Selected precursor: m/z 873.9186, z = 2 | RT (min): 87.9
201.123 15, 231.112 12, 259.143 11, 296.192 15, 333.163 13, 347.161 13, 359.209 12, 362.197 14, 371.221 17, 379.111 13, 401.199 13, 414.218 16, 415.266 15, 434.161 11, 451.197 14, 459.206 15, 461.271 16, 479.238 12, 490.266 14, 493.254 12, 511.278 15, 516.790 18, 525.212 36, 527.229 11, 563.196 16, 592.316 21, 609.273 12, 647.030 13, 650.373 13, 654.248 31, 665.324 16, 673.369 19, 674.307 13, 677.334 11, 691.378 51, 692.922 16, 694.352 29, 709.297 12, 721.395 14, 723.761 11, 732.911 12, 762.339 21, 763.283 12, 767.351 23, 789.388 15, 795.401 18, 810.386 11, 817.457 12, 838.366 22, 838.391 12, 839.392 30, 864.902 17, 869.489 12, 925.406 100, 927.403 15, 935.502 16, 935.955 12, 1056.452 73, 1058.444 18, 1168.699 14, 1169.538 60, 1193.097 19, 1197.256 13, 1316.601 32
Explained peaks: 525.212 is y4+ | 654.248 is y5+ +E | 767.351 is y6+ +L | 838.391 is y7+ +A | 925.406 is y8+ +S | 1056.452 is y9+ +M | 1169.538 is y10+ +L | 1316.601 is y11+ +F | 231.112 is b2+ +MV | 691.378 is b6+ | 673.369 is b6-H2O+ | 864.902 is parent-H2O++ | 379.111 is int(SMC[Carbamidomethyl]) | 401.199 is int(SALE) | 461.271 is int(VTFL)
Peptide candidates:
#1 MVVTFLMSALESMC[Carbamidomethyl]K, probability 99%
Precursor mass error: +0.1 ppm | Intensity explained: 41% | Bond coverage: 9 of 14 | Protein match: General transcription factor II-I (GTF2I, P78347) | Residues: 21-35 | Protein's organism: Homo sapiens | Precursor neutral mass: 1745.823 Da | Order not fixed by the main ion series: M1-V2, V3-T4, S12-K15

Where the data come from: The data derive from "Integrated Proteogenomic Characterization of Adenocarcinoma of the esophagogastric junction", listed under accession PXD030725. Sample species: Homo sapiens. Experimental condition: material: esophagogastric junction tissue. The digestion used trypsin. Instrument | autoflex.